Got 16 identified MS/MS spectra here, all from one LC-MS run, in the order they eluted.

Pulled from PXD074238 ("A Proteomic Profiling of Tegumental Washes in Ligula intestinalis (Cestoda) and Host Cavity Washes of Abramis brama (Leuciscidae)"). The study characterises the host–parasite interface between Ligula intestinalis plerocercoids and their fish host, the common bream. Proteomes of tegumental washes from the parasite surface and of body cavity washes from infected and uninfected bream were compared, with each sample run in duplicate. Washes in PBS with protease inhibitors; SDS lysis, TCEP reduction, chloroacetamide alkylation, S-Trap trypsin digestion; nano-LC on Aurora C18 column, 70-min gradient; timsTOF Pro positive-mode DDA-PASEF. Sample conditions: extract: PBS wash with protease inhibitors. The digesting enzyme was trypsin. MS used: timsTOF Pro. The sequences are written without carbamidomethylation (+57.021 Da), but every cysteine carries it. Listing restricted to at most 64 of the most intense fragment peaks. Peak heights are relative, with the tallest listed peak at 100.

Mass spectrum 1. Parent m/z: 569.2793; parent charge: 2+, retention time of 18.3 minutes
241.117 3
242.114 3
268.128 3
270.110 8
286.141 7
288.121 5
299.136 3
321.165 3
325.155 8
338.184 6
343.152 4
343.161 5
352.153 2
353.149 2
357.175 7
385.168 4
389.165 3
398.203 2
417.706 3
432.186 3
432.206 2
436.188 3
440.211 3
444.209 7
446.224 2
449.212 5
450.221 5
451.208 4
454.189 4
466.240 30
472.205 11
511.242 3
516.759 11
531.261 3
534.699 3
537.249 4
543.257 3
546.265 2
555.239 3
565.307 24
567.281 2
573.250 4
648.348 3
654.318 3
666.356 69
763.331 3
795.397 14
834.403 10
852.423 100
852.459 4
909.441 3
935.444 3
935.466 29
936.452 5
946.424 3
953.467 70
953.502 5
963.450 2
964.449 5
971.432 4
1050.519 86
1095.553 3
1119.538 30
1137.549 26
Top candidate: SPTGETVQYR
ID confidence: near certain
Labelled peaks:
y2 338.184
y3 466.240
y4 565.307
y5 666.356
y6 795.397
y6++ 398.203
y7 852.423
y8 953.467
y9 1050.519
b3 286.141
b4 343.161
b5 472.205
b6 573.250
b9 963.450
y3-NH3 449.212
y5-H2O 648.348
y7-H2O 834.403
y7-H2O++ 417.706
y8-H2O 935.466
y8-NH3 936.452
y9-H2O++ 516.759
b3-H2O 268.128
b4-H2O 325.155
b5-H2O 454.189
b6-H2O 555.239
b7-H2O 654.318
b9-NH3 946.424
a5 444.209
a9 935.444
prec 1137.549
internal TGE-H2O 270.110
internal TGE 288.121
internal TGET 389.165

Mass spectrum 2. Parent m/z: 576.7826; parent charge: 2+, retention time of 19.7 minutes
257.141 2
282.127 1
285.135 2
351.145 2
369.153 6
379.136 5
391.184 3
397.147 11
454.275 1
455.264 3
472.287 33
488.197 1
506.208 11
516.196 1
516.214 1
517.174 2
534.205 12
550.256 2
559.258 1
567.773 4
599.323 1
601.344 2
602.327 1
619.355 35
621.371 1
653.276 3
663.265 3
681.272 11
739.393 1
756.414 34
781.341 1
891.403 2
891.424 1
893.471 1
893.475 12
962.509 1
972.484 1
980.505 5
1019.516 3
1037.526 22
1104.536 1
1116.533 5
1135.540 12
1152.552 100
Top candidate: DGSHHFPISR
ID confidence: near certain
Labelled peaks:
y4 472.287
y5 619.355
y6 756.414
y7 893.475
y8 980.505
y9 1037.526
b4 397.147
b5 534.205
b6 681.272
b8 891.403
y4-H2O 454.275
y4-NH3 455.264
y5-H2O 601.344
y5-NH3 602.327
y6-NH3 739.393
y9-H2O 1019.516
b4-H2O 379.136
b5-H2O 516.196
b6-H2O 663.265
a4 369.153
a5 506.208
a6 653.276
prec-H2O++ 567.773
prec 1152.552
internal HF-CO 257.141
internal HF 285.135

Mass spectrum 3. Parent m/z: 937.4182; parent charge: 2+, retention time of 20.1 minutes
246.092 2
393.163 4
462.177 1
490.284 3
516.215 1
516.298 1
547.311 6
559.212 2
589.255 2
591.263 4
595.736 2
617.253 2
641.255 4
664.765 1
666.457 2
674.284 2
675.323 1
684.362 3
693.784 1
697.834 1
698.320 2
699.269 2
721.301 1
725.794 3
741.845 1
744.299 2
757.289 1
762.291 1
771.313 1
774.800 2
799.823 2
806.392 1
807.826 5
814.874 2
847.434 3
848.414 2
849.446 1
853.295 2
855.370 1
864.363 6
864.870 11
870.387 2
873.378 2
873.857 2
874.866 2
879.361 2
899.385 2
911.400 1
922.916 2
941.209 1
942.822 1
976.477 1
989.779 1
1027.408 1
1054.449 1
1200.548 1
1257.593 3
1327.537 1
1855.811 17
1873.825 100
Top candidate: MNFSHGSHEYHGETIK
ID confidence: near certain
Labelled peaks:
y4 490.284
y5 547.311
y6 684.362
y7 847.434
y8 976.477
y10 1200.548
y11 1257.593
y12++ 697.834
y14++ 814.874
b2 246.092
b3 393.163
b5 617.253
b6 674.284
b9 1027.408
b10++ 595.736
b11 1327.537
b13++ 757.289
b14++ 807.826
b15++ 864.363
b4-H2O 462.177
b15-H2O++ 855.370
a5 589.255
prec 1873.825
b15++ 13C 864.870

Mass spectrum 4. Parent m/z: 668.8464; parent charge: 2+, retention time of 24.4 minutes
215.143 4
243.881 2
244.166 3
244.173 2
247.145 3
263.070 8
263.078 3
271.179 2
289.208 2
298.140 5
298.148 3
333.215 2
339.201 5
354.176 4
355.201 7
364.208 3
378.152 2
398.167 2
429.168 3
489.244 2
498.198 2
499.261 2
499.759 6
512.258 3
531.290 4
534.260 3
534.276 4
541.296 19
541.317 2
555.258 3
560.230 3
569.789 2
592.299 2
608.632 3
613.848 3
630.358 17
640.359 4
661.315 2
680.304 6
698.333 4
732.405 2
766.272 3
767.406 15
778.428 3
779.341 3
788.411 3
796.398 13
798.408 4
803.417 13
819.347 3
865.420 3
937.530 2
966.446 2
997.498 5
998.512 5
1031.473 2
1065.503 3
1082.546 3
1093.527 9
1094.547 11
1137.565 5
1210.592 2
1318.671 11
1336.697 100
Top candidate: KAGNYYVPAEPK
ID confidence: very likely
Labelled peaks:
y2 244.166
y5 541.296
y6 640.359
y7 803.417
y10 1137.565
b5 534.260
b7 796.398
b10 1093.527
y3-H2O 355.201
b4-NH3 354.176
b6-NH3 680.304
internal PAE 298.140
internal GNYY 498.198

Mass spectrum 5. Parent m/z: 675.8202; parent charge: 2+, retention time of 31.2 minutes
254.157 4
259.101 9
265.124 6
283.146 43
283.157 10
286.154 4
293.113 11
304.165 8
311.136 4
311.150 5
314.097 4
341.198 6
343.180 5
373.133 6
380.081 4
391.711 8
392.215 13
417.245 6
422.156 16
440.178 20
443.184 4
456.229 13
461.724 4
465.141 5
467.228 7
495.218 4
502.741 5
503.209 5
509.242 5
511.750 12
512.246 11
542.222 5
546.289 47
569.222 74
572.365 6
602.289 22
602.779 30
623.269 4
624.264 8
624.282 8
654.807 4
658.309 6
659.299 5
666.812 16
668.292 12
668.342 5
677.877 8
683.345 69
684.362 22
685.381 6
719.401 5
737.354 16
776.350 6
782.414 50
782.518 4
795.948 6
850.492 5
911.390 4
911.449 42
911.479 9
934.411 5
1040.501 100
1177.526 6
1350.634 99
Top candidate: FYEEVHELER
ID confidence: near certain
Labelled peaks:
y2 304.165
y3 417.245
y4 546.289
y5 683.345
y6 782.414
y6++ 391.711
y7 911.449
y7++ 456.229
y8 1040.501
y9++ 602.289
b2 311.136
b3 440.178
b4 569.222
b5 668.292
y2-H2O 286.154
y8-H2O++ 511.750
y8-NH3++ 512.246
a2 283.146
prec-H2O++ 666.812
prec 1350.634
internal YE 293.113
internal YEE 422.156
internal EEVH 495.218

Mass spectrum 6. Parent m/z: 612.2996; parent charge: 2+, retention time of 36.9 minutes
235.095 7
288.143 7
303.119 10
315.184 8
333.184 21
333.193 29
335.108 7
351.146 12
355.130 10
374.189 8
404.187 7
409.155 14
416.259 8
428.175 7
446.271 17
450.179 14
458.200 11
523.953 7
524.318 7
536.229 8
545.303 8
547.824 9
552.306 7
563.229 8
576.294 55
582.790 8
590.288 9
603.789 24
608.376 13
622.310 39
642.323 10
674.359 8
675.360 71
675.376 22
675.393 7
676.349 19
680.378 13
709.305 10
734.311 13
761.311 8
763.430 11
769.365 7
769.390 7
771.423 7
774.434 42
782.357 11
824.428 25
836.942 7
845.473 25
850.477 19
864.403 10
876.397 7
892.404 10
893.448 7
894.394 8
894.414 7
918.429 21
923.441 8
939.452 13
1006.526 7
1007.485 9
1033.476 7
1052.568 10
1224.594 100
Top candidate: FACAVVCIQR
ID confidence: near certain
Labelled peaks:
y3 416.259
y4 576.294
y5 675.360
y6 774.434
y7 845.473
b4 450.179
a3 351.146
prec-NH3++ 603.789

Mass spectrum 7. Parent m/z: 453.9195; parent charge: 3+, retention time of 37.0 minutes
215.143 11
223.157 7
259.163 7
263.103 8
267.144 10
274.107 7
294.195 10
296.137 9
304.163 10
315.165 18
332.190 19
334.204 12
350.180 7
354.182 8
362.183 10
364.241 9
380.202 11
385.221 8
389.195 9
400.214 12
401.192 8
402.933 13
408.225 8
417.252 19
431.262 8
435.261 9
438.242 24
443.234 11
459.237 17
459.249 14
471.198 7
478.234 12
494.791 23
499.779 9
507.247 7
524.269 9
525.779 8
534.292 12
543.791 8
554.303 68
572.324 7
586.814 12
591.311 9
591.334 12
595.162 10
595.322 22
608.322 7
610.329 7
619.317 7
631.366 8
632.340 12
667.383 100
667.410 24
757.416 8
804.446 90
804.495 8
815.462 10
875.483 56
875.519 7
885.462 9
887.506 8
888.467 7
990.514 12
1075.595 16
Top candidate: GLNSLAHLHLER
ID confidence: near certain
Labelled peaks:
y2 304.163
y3 417.252
y4 554.303
y5 667.383
y5++ 334.204
y6 804.446
y7 875.483
y7++ 438.242
y8++ 494.791
y9 1075.595
y10++ 595.322
y3-NH3 400.214
y10-NH3++ 586.814
b3-H2O 267.144
b4-H2O 354.182
internal LNS 315.165
internal AHLH 459.249

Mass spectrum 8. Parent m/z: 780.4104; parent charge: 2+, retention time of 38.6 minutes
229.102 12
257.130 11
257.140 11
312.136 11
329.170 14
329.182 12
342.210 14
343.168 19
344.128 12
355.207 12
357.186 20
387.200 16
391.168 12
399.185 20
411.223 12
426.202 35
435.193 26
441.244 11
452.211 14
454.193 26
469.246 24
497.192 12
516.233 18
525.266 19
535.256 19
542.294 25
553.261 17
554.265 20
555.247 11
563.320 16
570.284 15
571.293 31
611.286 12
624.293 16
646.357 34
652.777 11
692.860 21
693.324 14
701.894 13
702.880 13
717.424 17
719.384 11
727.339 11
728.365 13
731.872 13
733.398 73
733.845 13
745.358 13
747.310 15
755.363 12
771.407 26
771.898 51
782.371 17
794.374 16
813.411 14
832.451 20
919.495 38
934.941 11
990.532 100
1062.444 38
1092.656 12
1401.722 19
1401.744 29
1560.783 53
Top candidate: TGPTNVASVSPMTAVK
ID confidence: very likely
Labelled peaks:
y6 646.357
y7 733.398
y8 832.451
y9 919.495
y10 990.532
y14 1401.744
b6 570.284
b8 728.365
y14-NH3++ 692.860
b5-NH3 454.193
b6-NH3 553.261
b7-NH3 624.293
a6 542.294
prec-H2O++ 771.407
prec-NH3++ 771.898

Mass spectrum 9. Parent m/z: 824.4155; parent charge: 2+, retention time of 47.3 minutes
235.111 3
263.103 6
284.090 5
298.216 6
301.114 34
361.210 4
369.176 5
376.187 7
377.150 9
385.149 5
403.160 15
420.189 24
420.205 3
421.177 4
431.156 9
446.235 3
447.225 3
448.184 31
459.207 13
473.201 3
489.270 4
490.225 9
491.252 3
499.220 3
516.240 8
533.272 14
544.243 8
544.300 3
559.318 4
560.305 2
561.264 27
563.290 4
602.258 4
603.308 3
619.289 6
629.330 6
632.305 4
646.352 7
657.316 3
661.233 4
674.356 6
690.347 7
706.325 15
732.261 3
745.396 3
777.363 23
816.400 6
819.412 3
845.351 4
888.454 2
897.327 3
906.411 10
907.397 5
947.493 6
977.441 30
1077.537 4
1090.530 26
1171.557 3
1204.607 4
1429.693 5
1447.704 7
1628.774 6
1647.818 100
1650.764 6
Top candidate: SIEELEKEMLNGQK
ID confidence: very likely
Labelled peaks:
y4 446.235
y5 559.318
y8 947.493
y12 1447.704
b4 459.207
y12-H2O 1429.693
prec 1647.818

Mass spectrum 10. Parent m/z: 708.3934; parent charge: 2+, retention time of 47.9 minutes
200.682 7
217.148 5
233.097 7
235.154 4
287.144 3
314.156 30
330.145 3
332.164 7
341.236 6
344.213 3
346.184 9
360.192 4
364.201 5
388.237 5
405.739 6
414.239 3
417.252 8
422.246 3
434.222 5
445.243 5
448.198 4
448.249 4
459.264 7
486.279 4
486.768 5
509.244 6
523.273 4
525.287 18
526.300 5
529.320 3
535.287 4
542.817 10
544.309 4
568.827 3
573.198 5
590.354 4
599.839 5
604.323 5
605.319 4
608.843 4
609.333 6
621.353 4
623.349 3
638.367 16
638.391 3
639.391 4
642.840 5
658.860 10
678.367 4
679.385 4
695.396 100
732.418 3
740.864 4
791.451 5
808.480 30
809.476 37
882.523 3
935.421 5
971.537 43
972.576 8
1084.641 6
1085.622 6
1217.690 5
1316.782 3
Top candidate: VTMLYLGLHNVR
ID confidence: near certain
Labelled peaks:
y3 388.237
y4 525.287
y5 638.367
y6 695.396
y7 808.480
y8 971.537
y8++ 486.279
y9 1084.641
y9++ 542.817
y11++ 658.860
b3 332.164
b4 445.243
y5-NH3 621.353
y6-NH3 678.367
y7-NH3 791.451
b3-H2O 314.156
a4 417.252
internal TM 233.097
internal TMLY 509.244

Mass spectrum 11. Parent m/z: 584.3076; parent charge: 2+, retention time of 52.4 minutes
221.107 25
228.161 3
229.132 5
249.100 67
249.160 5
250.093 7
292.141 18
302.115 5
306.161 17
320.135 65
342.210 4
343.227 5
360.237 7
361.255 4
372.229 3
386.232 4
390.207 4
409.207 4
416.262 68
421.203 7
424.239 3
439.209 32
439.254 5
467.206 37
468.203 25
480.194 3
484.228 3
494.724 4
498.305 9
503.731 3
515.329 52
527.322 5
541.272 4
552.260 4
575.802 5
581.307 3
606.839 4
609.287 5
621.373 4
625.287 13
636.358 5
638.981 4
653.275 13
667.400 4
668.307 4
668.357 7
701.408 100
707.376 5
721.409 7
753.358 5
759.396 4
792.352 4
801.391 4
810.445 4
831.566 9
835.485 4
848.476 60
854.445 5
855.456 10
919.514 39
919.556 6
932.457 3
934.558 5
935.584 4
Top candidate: [Gln->pyro-Glu]-QHAFWVGLAR
ID confidence: near certain
Labelled peaks:
y4 416.262
y5 515.329
y6 701.408
y7 848.476
y8 919.514
b2 249.100
b3 320.135
b4 467.206
b5 653.275
y2-NH3 229.132
y3-NH3 342.210
y5-NH3 498.305
b7-NH3 792.352
a2 221.107
a3 292.141
a4 439.209
a5 625.287

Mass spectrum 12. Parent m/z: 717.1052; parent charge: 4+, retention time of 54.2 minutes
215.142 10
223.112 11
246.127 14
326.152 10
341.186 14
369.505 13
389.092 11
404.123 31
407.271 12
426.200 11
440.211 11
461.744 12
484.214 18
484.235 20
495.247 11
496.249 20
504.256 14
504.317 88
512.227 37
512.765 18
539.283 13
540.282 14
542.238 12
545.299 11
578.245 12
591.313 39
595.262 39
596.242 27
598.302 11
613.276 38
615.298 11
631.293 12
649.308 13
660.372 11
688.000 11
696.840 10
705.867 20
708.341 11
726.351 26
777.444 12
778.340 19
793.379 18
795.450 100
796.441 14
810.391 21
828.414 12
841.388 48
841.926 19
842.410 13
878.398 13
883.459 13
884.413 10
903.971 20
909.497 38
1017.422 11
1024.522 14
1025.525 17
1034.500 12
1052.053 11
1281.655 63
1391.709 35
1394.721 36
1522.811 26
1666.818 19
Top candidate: LTPNNWTLDQCIQTGVDNPGHPFIK
ID confidence: very likely
Labelled peaks:
y3 407.271
y4 504.317
y7 795.450
y8 909.497
y9 1024.522
y9++ 512.765
y12 1281.655
y14 1522.811
y15++ 841.926
y23+++ 884.413
b2 215.142
b5 540.282
b6 726.351
y6-NH3++ 341.186
y9-NH3++ 504.256
y13-H2O 1391.709
y13-NH3++ 696.840
b6-H2O 708.341
b7-NH3 810.391
internal DQC 404.123
internal VDNP 426.200
internal PNNW 512.227
internal PNNWT 613.276
y9 13C 1025.525

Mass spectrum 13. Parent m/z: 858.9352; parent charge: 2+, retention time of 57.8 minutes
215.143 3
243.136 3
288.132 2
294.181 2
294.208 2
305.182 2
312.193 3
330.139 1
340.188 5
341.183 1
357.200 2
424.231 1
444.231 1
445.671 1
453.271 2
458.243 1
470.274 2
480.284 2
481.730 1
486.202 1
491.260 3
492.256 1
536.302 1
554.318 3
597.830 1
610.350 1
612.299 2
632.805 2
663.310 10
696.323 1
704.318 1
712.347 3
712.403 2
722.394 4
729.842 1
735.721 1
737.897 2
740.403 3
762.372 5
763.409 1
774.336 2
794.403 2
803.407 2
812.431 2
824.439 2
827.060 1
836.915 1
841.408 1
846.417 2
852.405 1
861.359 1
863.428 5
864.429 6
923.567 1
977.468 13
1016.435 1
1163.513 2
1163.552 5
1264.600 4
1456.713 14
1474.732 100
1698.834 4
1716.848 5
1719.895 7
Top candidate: IEPITWNTVGDWTGK
ID confidence: near certain
Labelled peaks:
y3 305.182
y4 491.260
y6 663.310
y7 762.372
y8 863.428
y9 977.468
y10 1163.552
y11 1264.600
y11++ 632.805
y13 1474.732
b2 243.136
b3 340.188
b4 453.271
b5 554.318
b6 740.403
y13-H2O 1456.713
b5-H2O 536.302
b6-H2O 722.394
a2 215.143
a3 312.193
a6 712.403
internal TW 288.132

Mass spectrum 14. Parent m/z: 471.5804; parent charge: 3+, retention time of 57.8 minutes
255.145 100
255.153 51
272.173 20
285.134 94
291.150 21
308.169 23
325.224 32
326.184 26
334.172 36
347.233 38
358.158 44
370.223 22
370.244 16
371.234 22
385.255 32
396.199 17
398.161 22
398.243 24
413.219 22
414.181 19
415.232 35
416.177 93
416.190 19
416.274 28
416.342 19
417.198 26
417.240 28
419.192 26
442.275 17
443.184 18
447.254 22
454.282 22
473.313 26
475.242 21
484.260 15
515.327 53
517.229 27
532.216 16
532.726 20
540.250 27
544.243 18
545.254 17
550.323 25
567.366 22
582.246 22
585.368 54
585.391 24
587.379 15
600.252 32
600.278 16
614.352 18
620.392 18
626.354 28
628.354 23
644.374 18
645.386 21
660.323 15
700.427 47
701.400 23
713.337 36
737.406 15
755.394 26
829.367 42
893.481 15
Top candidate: FHMPSLDISLPR
ID confidence: near certain
Labelled peaks:
y2 272.173
y3 385.255
y5 585.368
b2 285.134
b3 416.177
b5 600.252
b6 713.337
y2-NH3 255.145
y4-H2O 454.282
y5-H2O 567.366
y7-H2O++ 398.243
b3-H2O 398.161
b5-H2O 582.246

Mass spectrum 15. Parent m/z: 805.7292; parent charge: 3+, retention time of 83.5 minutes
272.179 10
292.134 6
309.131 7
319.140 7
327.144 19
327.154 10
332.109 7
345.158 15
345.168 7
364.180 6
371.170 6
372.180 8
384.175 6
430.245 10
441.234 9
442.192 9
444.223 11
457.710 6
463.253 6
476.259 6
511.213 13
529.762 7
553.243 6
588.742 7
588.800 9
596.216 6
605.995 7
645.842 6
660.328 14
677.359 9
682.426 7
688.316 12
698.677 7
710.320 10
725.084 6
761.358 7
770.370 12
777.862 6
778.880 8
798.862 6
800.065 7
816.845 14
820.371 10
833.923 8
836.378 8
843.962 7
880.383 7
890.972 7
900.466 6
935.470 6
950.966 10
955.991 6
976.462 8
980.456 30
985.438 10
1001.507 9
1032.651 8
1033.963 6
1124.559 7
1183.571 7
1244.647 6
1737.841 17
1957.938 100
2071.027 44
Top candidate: ASWIGYAIAYHLLEDYEMAAK
ID confidence: very likely
Labelled peaks:
y11++ 660.328
y14++ 833.923
y15 1737.841
y16++ 950.966
y17 1957.938
y18 2071.027
b3 345.158
b3-H2O 327.144
prec-NH3+++ 800.065
internal SWIG 444.223

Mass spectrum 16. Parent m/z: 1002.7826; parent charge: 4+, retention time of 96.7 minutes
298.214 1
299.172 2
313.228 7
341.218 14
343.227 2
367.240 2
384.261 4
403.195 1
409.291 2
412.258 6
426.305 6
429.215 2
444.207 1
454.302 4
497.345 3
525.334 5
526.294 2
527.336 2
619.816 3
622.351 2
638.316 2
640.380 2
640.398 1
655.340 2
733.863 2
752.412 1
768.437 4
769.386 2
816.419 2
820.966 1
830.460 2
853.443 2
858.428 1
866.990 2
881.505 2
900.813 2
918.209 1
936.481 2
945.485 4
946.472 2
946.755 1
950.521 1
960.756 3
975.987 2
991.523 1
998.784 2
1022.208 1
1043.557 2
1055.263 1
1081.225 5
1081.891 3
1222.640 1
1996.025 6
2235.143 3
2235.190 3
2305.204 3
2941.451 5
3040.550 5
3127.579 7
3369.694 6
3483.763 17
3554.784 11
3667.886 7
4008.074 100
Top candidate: IGGILANELSVDEAALHAAVIAINDAIDHGVPEGTLAAMR
ID confidence: very likely
Labelled peaks:
y9 945.485
y12++ 619.816
y14++ 733.863
y15++ 769.386
y19++ 975.987
y23 2305.204
y29 2941.451
y30 3040.550
y31 3127.579
y33 3369.694
y34 3483.763
y35 3554.784
y36 3667.886
b4 341.218
b5 454.302
b6 525.334
b8 768.437
b9 881.505
b7-NH3 622.351
b10-H2O 950.521
a5 426.305
a6 497.345
prec 4008.074
internal ILA 298.214
internal LAN 299.172
internal ILAN 412.258
internal NELS 444.207